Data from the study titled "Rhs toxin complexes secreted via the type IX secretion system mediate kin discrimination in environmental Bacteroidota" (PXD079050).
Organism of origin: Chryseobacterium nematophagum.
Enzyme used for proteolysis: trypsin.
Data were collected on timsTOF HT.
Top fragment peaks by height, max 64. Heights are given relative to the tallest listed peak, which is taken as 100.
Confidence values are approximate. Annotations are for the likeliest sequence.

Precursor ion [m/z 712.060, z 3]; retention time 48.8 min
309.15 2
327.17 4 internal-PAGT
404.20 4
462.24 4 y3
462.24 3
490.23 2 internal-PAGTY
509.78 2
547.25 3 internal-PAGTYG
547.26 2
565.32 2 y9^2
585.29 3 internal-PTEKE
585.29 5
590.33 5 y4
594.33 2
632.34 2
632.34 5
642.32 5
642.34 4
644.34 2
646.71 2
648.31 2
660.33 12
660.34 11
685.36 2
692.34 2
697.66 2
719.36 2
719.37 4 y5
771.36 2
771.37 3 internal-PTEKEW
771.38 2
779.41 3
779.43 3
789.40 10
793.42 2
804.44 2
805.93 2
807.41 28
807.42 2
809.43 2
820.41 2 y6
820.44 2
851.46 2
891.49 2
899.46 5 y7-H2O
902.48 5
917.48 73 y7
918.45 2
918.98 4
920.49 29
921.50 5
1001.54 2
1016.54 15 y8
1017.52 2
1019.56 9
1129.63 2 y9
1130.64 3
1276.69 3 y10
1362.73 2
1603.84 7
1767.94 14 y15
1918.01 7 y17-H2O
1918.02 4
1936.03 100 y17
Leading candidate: VVPAGTYGLFIVPTEKEWK (prob. 99%)
PTMs: none
Molecular formula: C103H156N22O27
Calculated monoisotopic mass: 2133.1510 Da
Bonds covered: 10 of 18
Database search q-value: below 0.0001
Order taken from the database: P3-A4, G5-L9, E17-K19